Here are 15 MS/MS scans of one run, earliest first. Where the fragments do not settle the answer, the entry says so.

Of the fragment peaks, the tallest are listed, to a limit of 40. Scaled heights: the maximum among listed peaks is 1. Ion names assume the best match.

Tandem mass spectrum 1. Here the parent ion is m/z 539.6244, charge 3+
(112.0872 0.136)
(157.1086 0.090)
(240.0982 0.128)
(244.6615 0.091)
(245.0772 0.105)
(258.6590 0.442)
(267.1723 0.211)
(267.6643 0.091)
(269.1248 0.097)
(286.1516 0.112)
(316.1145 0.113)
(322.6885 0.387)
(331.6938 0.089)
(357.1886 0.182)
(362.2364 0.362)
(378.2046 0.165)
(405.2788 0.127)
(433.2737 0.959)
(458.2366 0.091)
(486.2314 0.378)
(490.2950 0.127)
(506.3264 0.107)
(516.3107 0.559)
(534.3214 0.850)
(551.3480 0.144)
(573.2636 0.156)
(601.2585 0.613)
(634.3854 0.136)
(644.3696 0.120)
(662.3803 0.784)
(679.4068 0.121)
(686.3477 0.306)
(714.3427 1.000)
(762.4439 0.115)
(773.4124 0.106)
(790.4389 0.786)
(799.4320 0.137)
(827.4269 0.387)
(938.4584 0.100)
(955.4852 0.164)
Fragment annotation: 286.1516 -> y2 +E[Dehydrated]R, 357.1886 -> y3 +A, 486.2314 -> y4 +E, 601.2585 -> y5 +D, 714.3427 -> y6 +L, 827.4269 -> y7 +I, 955.4852 -> y8 +Q, 362.2364 -> b1 +[TMTpro]-G, 433.2737 -> b2 +A, 534.3214 -> b3 +T, 662.3803 -> b4 +Q, 790.4389 -> b5 +Q, 157.1086 -> y1-H2O, 269.1248 -> y2-NH3, 938.4584 -> y8-NH3, 516.3107 -> b3-H2O, 644.3696 -> b4-H2O, 773.4124 -> b5-NH3, 405.2788 -> a2, 506.3264 -> a3, 634.3854 -> a4, 762.4439 -> a5, 245.0772 -> internal DE, 316.1145 -> internal DEA, 112.0872 -> Imm-R-NH3
Peptide call: [TMTpro]-GATQQILDEAE[Dehydrated]R, 0.80; or something else, 0.20

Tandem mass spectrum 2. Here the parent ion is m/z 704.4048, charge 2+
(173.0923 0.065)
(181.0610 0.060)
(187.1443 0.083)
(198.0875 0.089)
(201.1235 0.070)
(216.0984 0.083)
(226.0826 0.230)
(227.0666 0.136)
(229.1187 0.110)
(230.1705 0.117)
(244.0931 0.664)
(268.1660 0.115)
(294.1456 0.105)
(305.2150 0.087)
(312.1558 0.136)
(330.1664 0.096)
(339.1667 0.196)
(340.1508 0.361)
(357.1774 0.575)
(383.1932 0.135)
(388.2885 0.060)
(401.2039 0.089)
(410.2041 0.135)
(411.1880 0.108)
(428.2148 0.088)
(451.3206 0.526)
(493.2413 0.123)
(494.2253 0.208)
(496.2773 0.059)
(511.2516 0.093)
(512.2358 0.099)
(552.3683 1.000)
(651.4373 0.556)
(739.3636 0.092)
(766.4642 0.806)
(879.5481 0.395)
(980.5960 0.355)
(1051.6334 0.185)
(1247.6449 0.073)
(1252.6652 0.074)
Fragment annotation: 451.3206 -> y1 +K[TMTpro], 552.3683 -> y2 +T, 651.4373 -> y3 +V, 766.4642 -> y4 +D, 879.5481 -> y5 +L, 980.5960 -> y6 +T, 1051.6334 -> y7 +A, 244.0931 -> b2 +QD, 357.1774 -> b3 +L, 428.2148 -> b4 +A, 226.0826 -> b2-H2O, 227.0666 -> b2-NH3, 339.1667 -> b3-H2O, 340.1508 -> b3-NH3, 410.2041 -> b4-H2O, 411.1880 -> b4-NH3, 511.2516 -> b5-H2O, 512.2358 -> b5-NH3, 739.3636 -> b7-H2O, 216.0984 -> a2, 173.0923 -> internal AT, 201.1235 -> internal VT, 229.1187 -> internal DL, 312.1558 -> internal TLD-H2O, 330.1664 -> internal TLD, 401.2039 -> internal DLAT, 305.2150 -> tag ion
Peptide call: QDLATLDVTK[TMTpro], 0.99
Elemental formula: C55[13C]7H107N13[15N]2O21
Order not fixed by the main ion series: Q1-D2

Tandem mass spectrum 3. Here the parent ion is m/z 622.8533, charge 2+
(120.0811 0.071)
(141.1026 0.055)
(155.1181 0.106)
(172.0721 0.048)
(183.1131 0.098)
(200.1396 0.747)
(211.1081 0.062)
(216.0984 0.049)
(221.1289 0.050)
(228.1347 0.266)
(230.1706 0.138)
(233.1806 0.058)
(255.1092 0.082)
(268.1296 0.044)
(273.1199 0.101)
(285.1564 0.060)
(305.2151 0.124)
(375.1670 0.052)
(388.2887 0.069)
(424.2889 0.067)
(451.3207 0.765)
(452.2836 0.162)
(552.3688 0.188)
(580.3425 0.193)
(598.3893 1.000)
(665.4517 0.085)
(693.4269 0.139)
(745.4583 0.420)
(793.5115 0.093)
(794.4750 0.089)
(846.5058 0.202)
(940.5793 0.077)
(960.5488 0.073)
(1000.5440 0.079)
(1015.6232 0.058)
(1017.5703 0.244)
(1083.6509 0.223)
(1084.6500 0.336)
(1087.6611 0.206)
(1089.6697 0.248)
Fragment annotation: 451.3207 -> y1 +K[TMTpro], 598.3893 -> y2 +F, 745.4583 -> y3 +F, 846.5058 -> y4 +T, 960.5488 -> y5 +N, 1017.5703 -> y6 +G, 228.1347 -> b2 +NI, 285.1564 -> b3 +G, 1000.5440 -> y6-NH3, 211.1081 -> b2-NH3, 268.1296 -> b3-NH3, 200.1396 -> a2, 172.0721 -> internal GN, 216.0984 -> internal NT, 255.1092 -> internal GNT-H2O, 273.1199 -> internal GNT, 120.0811 -> Imm-F, 305.2151 -> tag ion
Peptide call: NIGNTFFK[TMTpro], 0.99
Elemental formula: C52[13C]7H90N12[15N]2O15
Order not fixed by the main ion series: N1-I2

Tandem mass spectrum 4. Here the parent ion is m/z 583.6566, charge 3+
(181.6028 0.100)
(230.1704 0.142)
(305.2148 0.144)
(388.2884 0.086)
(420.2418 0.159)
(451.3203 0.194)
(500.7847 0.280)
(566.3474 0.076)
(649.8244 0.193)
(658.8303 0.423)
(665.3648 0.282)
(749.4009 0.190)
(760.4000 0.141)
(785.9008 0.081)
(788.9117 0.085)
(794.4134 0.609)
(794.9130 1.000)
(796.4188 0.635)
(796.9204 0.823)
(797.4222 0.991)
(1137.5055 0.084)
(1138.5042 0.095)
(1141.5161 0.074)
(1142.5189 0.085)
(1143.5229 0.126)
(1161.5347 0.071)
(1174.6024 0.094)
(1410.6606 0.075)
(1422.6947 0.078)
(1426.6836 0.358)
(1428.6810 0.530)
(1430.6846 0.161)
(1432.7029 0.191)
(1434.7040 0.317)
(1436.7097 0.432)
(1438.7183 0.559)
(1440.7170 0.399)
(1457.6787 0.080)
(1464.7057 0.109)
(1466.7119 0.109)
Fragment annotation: none
Peptide call: no peptide assigned

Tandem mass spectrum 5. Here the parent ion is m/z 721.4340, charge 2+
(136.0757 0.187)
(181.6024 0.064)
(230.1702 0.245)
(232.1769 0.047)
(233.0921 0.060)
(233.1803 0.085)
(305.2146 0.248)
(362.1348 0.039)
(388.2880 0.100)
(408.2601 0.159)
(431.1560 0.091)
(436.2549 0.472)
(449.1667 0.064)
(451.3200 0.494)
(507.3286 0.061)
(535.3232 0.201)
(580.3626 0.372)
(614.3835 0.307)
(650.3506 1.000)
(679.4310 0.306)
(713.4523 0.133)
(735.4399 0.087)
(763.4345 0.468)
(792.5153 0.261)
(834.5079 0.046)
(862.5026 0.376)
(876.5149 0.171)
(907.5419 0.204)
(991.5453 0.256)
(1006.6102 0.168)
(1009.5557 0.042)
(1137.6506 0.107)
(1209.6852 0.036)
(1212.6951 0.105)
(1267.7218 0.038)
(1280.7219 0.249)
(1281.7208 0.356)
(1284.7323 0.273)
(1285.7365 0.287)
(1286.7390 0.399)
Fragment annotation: 451.3200 -> y1 +K[TMTpro], 580.3626 -> y2 +E, 679.4310 -> y3 +V, 792.5153 -> y4 +I, 907.5419 -> y5 +D, 1006.6102 -> y6 +V, 436.2549 -> b1 +[TMTpro]-M, 535.3232 -> b2 +V, 650.3506 -> b3 +D, 763.4345 -> b4 +I, 862.5026 -> b5 +V, 991.5453 -> b6 +E, 408.2601 -> a1, 507.3286 -> a2, 735.4399 -> a4, 834.5079 -> a5, 305.2146 -> tag ion
Peptide call: [TMTpro]-MVDIVEK[TMTpro], 0.99
Elemental formula: C52[13C]14H114N10[15N]4O18S
Order not fixed by the main ion series: none

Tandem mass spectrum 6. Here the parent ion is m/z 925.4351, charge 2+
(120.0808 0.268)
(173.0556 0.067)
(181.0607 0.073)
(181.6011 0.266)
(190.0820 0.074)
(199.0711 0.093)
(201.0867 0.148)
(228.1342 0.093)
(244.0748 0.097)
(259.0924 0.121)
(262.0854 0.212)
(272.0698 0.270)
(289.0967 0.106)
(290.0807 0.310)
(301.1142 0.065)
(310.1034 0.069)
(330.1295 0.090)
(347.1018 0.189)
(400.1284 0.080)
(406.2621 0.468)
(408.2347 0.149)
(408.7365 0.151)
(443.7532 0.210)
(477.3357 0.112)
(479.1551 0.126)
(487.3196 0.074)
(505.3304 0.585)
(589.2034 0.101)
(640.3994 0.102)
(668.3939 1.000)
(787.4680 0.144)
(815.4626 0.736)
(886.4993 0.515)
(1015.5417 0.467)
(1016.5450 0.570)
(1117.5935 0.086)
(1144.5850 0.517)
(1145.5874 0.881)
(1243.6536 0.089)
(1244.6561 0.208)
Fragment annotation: 190.0820 -> y2 +GN, 479.1551 -> y4 +C[Carbamidomethyl]E, 406.2621 -> b1 +[TMTpro]-T, 505.3304 -> b2 +V, 668.3939 -> b3 +Y, 815.4626 -> b4 +F, 886.4993 -> b5 +A, 1015.5417 -> b6 +E, 1144.5850 -> b7 +E, 1243.6536 -> b8 +V, 173.0556 -> y2-NH3, 301.1142 -> y3-H2O, 589.2034 -> y5-H2O, 487.3196 -> b2-H2O, 477.3357 -> a2, 640.3994 -> a3, 787.4680 -> a4, 201.0867 -> internal AE, 228.1342 -> internal VQ, 259.0924 -> internal EE, 262.0854 -> internal C[Carbamidomethyl]E-CO, 272.0698 -> internal C[Carbamidomethyl]E-H2O, 289.0967 -> internal QC[Carbamidomethyl], 290.0807 -> internal C[Carbamidomethyl]E, 330.1295 -> internal AEE, 347.1018 -> internal C[Carbamidomethyl]EG, 120.0808 -> Imm-F, 1016.5450 -> b6 13C
Peptide call: [TMTpro]-TVYFAEEVQC[Carbamidomethyl]EGN, 0.99
Elemental formula: C74[13C]7H121N17[15N]2O28S
Order not fixed by the main ion series: C10-E11, G12-N13

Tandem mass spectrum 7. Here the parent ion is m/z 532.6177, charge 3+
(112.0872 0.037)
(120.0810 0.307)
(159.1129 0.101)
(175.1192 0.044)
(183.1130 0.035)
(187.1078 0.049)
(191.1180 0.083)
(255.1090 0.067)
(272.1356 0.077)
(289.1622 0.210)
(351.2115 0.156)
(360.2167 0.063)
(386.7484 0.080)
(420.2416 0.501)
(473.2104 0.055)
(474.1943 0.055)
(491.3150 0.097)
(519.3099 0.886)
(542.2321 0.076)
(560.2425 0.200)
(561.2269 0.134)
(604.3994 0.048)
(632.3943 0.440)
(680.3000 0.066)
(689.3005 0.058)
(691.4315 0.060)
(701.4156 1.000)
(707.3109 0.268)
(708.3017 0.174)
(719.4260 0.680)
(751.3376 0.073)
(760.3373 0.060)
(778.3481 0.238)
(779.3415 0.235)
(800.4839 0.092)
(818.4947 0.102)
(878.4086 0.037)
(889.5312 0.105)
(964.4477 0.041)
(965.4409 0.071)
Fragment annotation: 175.1192 -> y1 +R, 289.1622 -> y2 +N, 473.2104 -> y4 +S[Dehydrated]D, 560.2425 -> y5 +S, 707.3109 -> y6 +F, 778.3481 -> y7 +A, 964.4477 -> y9 +SV, 420.2416 -> b1 +[TMTpro]-D, 519.3099 -> b2 +V, 632.3943 -> b3 +L, 719.4260 -> b4 +S, 818.4947 -> b5 +V, 889.5312 -> b6 +A, 272.1356 -> y2-NH3, 542.2321 -> y5-H2O, 689.3005 -> y6-H2O, 760.3373 -> y7-H2O, 701.4156 -> b4-H2O, 800.4839 -> b5-H2O, 491.3150 -> a2, 604.3994 -> a3, 691.4315 -> a4, 159.1129 -> internal SV-CO, 187.1078 -> internal SV, 112.0872 -> Imm-R-NH3, 120.0810 -> Imm-F
Peptide call: [TMTpro]-DVLSVAFSS[Dehydrated]DNR, 0.35; or [TMTpro]-DVLSVAFS[Dehydrated]SDNR, 0.30; or [TMTpro]-DVLSVAFSSD[Dehydrated]NR, 0.25
Localization is not certain.

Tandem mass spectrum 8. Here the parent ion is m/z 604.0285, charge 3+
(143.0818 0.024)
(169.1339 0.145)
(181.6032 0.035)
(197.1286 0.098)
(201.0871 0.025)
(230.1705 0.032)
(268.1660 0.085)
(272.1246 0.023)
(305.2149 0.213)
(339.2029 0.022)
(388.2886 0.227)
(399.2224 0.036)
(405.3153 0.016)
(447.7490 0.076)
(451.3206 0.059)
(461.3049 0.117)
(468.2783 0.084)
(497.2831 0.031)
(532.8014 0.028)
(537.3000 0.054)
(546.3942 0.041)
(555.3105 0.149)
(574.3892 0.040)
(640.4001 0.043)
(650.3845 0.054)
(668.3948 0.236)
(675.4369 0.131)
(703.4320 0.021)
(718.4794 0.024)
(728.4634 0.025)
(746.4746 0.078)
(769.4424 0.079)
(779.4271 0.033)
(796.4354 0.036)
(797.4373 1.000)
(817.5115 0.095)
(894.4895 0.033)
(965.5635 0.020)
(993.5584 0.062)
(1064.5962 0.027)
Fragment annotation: 451.3206 -> y1 +K[TMTpro], 675.4369 -> y3 +E[Dehydrated]L, 746.4746 -> y4 +A, 817.5115 -> y5 +A, 468.2783 -> b1 +[TMTpro]-Y, 555.3105 -> b2 +S, 668.3948 -> b3 +L, 797.4373 -> b4 +E, 894.4895 -> b5 +P, 993.5584 -> b6 +V, 1064.5962 -> b7 +A, 546.3942 -> y2-H2O, 728.4634 -> y4-H2O, 537.3000 -> b2-H2O, 650.3845 -> b3-H2O, 779.4271 -> b4-H2O, 640.4001 -> a3, 769.4424 -> a4, 965.5635 -> a6, 143.0818 -> internal AA, 169.1339 -> internal PV-CO, 197.1286 -> internal PV, 268.1660 -> internal PVA, 339.2029 -> internal PVAA, 305.2149 -> tag ion
Peptide call: [TMTpro]-YSLEPVAAE[Dehydrated]LK[TMTpro], 0.50; or something else, 0.50

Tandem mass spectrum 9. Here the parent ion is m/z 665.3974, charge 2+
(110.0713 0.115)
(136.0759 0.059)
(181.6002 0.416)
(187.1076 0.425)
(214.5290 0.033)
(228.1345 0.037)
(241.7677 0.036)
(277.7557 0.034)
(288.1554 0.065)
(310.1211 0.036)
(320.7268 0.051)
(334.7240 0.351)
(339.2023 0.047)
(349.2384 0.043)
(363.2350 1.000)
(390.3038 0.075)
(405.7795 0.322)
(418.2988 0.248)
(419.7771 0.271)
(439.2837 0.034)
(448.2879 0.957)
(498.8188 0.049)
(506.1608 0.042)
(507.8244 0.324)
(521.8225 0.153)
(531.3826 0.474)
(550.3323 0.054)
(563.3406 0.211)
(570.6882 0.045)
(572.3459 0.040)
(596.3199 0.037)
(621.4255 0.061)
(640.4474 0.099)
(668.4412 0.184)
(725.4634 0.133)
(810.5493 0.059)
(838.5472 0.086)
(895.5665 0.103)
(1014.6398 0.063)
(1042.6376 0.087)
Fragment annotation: 187.1076 -> y2 +PA, 288.1554 -> y3 +T, 418.2988 -> b1 +[TMTpro]-I, 531.3826 -> b2 +L, 668.4412 -> b3 +H, 725.4634 -> b4 +G, 838.5472 -> b5 +L, 419.7771 -> b5^2+, 895.5665 -> b6 +G, 448.2879 -> b6^2+, 1042.6376 -> b7 +F, 521.8225 -> b7^2+, 572.3459 -> b8^2+ +T, 439.2837 -> b6-H2O^2+, 563.3406 -> b8-H2O^2+, 390.3038 -> a1, 640.4474 -> a3, 810.5493 -> a5, 1014.6398 -> a7, 228.1345 -> internal GLG, 110.0713 -> Imm-H
Peptide call: [TMTpro]-ILHGLGFTPA, 0.99
Elemental formula: C57[13C]7H101N13[15N]2O15
Order not fixed by the main ion series: P9-A10

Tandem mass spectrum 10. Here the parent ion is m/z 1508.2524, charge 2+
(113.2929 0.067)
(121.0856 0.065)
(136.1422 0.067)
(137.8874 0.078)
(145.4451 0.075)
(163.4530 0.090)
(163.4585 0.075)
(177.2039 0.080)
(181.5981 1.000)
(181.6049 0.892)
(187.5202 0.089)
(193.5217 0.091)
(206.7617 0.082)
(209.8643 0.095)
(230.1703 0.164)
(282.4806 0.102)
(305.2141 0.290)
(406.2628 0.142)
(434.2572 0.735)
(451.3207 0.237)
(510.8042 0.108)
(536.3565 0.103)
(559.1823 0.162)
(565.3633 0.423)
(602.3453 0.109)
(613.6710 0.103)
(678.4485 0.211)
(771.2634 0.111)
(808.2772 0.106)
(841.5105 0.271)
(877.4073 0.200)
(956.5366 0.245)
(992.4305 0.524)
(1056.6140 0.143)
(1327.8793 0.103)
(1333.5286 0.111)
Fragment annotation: 451.3207 -> y1 +K[TMTpro], 565.3633 -> y2 +N, 678.4485 -> y3 +I, 841.5105 -> y4 +Y, 956.5366 -> y5 +D, 434.2572 -> b1 +[TMTpro]-E, 602.3453 -> b3 +PA, 877.4073 -> b5 +C[Carbamidomethyl]D, 992.4305 -> b6 +D, 406.2628 -> a1, 559.1823 -> internal PAC[Carbamidomethyl]DD, 305.2141 -> tag ion
Peptide call: [TMTpro]-EPAC[Carbamidomethyl]DDPDTEQAALAAVDYINK[TMTpro] at M+1, 0.90
Elemental formula: C117[13C]14H206N28[15N]4O46S
Order not fixed by the main ion series: P2-A3, C4-D5, P7-V17

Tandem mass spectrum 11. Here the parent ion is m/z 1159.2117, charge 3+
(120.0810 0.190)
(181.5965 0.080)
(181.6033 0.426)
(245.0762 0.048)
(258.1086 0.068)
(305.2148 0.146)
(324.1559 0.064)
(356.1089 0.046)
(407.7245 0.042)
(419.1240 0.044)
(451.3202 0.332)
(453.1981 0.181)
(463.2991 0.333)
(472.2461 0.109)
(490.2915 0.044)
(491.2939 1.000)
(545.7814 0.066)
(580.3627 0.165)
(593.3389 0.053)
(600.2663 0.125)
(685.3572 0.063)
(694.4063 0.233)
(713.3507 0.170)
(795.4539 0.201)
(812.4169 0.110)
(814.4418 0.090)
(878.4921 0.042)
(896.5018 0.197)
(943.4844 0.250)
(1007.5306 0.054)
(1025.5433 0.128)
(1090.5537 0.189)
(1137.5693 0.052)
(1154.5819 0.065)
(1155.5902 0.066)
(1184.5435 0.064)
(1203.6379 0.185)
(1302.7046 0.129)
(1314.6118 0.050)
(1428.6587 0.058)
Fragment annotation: 451.3202 -> y1 +K[TMTpro], 580.3627 -> y2 +E, 694.4063 -> y3 +N, 795.4539 -> y4 +T, 896.5018 -> y5 +T, 1025.5433 -> y6 +E, 1154.5819 -> y7 +E, 1314.6118 -> y8 +C[Carbamidomethyl], 1428.6587 -> y9 +N, 491.2939 -> b1 +[TMTpro]-W, 814.4418 -> b4 +PPE, 943.4844 -> b5 +E, 1090.5537 -> b6 +F, 1203.6379 -> b7 +L, 1302.7046 -> b8 +V, 878.4921 -> y5-H2O, 1007.5306 -> y6-H2O, 1137.5693 -> y7-NH3, 463.2991 -> a1, 245.0762 -> internal ED, 258.1086 -> internal QE, 324.1559 -> internal PPE, 419.1240 -> internal C[Carbamidomethyl]EE, 453.1981 -> internal PPEE, 600.2663 -> internal PPEEF, 713.3507 -> internal PPEEFL, 120.0810 -> Imm-F, 305.2148 -> tag ion, 1155.5902 -> y7 13C
Peptide call: [TMTpro]-WPPEEFLVQEDEQDNC[Carbamidomethyl]EETTNEK[TMTpro] at M+1, 0.98
Elemental formula: C137[13C]14H226N32[15N]4O55S
Order not fixed by the main ion series: P2-E4, Q9-D14

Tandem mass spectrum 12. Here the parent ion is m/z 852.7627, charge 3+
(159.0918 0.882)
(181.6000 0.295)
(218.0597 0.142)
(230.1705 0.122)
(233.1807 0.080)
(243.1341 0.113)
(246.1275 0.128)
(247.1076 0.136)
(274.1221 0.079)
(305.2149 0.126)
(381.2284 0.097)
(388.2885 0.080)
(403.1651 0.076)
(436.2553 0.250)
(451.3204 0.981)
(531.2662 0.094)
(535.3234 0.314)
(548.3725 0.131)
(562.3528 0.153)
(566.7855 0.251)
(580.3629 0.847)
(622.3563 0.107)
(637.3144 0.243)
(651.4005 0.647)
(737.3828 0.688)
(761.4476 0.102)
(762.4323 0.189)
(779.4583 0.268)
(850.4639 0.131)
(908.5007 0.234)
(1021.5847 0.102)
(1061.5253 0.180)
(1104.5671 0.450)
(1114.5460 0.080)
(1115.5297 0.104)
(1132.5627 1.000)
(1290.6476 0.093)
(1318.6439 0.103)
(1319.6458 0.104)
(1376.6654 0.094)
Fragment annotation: 451.3204 -> y1 +K[TMTpro], 580.3629 -> y2 +E, 651.4005 -> y3 +A, 779.4583 -> y4 +Q, 908.5007 -> y5 +E, 1021.5847 -> y6 +L, 436.2553 -> b1 +[TMTpro]-M, 535.3234 -> b2 +V, 622.3563 -> b3 +S, 737.3828 -> b4 +D, 850.4639 -> b5 +I, 1061.5253 -> b7 +NN[Ammonia-loss], 1132.5627 -> b8 +A, 1318.6439 -> b9 +W, 562.3528 -> y2-H2O, 761.4476 -> y4-H2O, 762.4323 -> y4-NH3, 381.2284 -> y4-H2O^2+, 1114.5460 -> b8-H2O, 1115.5297 -> b8-NH3, 1104.5671 -> a8, 1290.6476 -> a9, 218.0597 -> internal GC[Carbamidomethyl], 243.1341 -> internal LE, 246.1275 -> internal C[Carbamidomethyl]L-CO, 274.1221 -> internal C[Carbamidomethyl]L, 403.1651 -> internal C[Carbamidomethyl]LE, 159.0918 -> Imm-W, 305.2149 -> tag ion, 1319.6458 -> b9 13C
Peptide call: [TMTpro]-MVSDINN[Ammonia-loss]AWGC[Carbamidomethyl]LEQAEK[TMTpro], 0.35; or [TMTpro]-MVSDIN[Ammonia-loss]NAWGC[Carbamidomethyl]LEQAEK[TMTpro], 0.35; or something else, 0.30
Localization is not certain.

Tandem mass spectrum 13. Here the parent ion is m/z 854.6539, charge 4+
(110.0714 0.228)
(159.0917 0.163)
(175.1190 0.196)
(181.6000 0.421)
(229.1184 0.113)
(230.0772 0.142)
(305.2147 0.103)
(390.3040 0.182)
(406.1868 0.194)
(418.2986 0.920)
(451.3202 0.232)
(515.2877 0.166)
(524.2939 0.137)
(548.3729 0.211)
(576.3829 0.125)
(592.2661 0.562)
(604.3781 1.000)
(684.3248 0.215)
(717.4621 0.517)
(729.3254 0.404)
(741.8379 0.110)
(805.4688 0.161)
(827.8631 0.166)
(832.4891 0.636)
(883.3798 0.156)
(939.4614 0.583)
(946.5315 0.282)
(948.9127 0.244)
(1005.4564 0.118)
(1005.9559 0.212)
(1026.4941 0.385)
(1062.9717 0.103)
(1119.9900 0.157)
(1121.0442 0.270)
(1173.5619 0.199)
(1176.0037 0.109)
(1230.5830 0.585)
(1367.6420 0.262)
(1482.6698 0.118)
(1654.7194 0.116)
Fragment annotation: 175.1190 -> y1 +R, 406.1868 -> y3 +AC[Carbamidomethyl], 592.2661 -> y4 +W, 729.3254 -> y5 +H, 939.4614 -> y7 +PL, 1026.4941 -> y8 +S, 1173.5619 -> y9 +F, 1230.5830 -> y10 +G, 1367.6420 -> y11 +H, 684.3248 -> y11^2+, 1482.6698 -> y12 +D, 741.8379 -> y12^2+, 1654.7194 -> y14 +GD, 827.8631 -> y14^2+, 948.9127 -> y16^2+ +NQ, 1005.4564 -> y17^2+ +L, 1062.9717 -> y18^2+ +D, 1119.9900 -> y19^2+ +N, 418.2986 -> b1 +[TMTpro]-L, 604.3781 -> b2 +W, 717.4621 -> b3 +L, 832.4891 -> b4 +D, 946.5315 -> b5 +N, 883.3798 -> y15-NH3^2+, 1176.0037 -> y20-NH3^2+, 390.3040 -> a1, 576.3829 -> a2, 229.1184 -> internal LD, 230.0772 -> internal DN, 110.0714 -> Imm-H, 159.0917 -> Imm-W, 305.2147 -> tag ion, 1005.9559 -> y17^2+ 13C
Peptide call: [TMTpro]-LWLDNTENDLNQGDDHGFSPLHWAC[Carbamidomethyl]R at M+1, 0.99
Elemental formula: C143[13C]7H217N41[15N]2O47S
Order not fixed by the main ion series: T6-E7, N11-Q12, G13-D14, P20-L21, A24-C25

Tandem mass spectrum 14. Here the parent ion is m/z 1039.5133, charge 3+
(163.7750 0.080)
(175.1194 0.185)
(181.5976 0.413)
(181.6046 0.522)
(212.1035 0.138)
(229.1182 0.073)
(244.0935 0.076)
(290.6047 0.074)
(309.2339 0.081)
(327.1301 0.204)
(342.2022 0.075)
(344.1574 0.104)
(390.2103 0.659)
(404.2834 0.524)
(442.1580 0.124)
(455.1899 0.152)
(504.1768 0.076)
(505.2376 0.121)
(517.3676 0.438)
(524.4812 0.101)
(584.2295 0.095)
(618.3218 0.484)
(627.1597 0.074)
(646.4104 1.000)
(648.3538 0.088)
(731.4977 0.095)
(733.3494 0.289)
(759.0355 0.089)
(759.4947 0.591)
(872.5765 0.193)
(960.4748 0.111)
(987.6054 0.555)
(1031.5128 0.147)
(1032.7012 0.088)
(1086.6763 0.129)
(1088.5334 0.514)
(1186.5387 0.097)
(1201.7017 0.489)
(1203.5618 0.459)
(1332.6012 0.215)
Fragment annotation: 175.1194 -> y1 +R, 390.2103 -> y3 +SQ, 505.2376 -> y4 +D, 618.3218 -> y5 +L, 733.3494 -> y6 +D, 960.4748 -> y8 +NI, 1031.5128 -> y9 +A, 1088.5334 -> y10 +G, 1203.5618 -> y11 +D, 1332.6012 -> y12 +E, 404.2834 -> b1 +[TMTpro]-V, 517.3676 -> b2 +I, 646.4104 -> b3 +E, 759.4947 -> b4 +L, 872.5765 -> b5 +L, 987.6054 -> b6 +D, 1086.6763 -> b7 +V, 1201.7017 -> b8 +D, 1186.5387 -> y11-NH3, 731.4977 -> a4, 212.1035 -> internal PN, 229.1182 -> internal LD, 244.0935 -> internal DQ, 327.1301 -> internal DPN, 342.2022 -> internal LLD, 442.1580 -> internal DPND, 455.1899 -> internal PNDQ, 584.2295 -> internal PNDQE
Peptide call: [TMTpro]-VIELLDVDPNDQEEDGANIDLDSQR, 0.99
Elemental formula: C124[13C]7H211N33[15N]2O52
Order not fixed by the main ion series: P9-E13, N18-I19, S23-Q24

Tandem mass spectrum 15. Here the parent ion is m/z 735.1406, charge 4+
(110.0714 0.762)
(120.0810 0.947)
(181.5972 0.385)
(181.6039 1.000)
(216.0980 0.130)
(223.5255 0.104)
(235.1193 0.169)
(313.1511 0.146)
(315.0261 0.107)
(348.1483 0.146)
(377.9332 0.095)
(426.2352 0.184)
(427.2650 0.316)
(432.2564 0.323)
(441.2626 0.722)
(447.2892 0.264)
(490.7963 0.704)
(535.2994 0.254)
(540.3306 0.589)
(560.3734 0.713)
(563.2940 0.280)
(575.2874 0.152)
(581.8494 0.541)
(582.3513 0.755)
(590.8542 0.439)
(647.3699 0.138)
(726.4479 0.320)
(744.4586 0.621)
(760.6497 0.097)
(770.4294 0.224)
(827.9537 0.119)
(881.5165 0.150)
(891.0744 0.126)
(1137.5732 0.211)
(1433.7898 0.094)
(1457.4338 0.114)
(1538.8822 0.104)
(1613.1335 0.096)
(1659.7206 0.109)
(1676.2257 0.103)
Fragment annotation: 575.2874 -> y5, 1137.5732 -> y10, 447.2892 -> b2 +[TMTpro]-AA, 560.3734 -> b3 +L, 744.4586 -> b5 +PS, 881.5165 -> b6 +H, 441.2626 -> b6^2+, 490.7963 -> b7^2+ +V, 540.3306 -> b8^2+ +V, 590.8542 -> b9^2+ +T, 770.4294 -> b12^2+ +MLD, 726.4479 -> b5-H2O, 432.2564 -> b6-H2O^2+, 581.8494 -> b9-H2O^2+, 647.3699 -> b10-H2O^2+, 216.0980 -> internal TN, 235.1193 -> internal HP, 313.1511 -> internal PTN, 426.2352 -> internal PTNL, 563.2940 -> internal PTNLH, 110.0714 -> Imm-H, 120.0810 -> Imm-F, 582.3513 -> b9-H2O^2+ 13C
Peptide call: [TMTpro]-AALPSHVVTMLDNFPTNLHPMSQL, 0.90
Elemental formula: C125[13C]7H210N32[15N]2O37S2
Order not fixed by the main ion series: A1-A2, P4-S5, M10-D12, N13-F14, P15-H19, P20-L24

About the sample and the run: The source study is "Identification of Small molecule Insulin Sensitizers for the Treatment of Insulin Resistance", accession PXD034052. This one is from Mus musculus. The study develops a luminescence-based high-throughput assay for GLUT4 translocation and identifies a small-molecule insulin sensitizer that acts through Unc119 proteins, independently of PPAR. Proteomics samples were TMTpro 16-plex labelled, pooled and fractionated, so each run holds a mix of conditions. Recorded for this sample: multiplex: pooled TMTpro-16plex channels of mixed experimental conditions. Peptides were generated by digestion with trypsin. The mass spectrometer used was Orbitrap Eclipse, with HCD as the fragmentation method.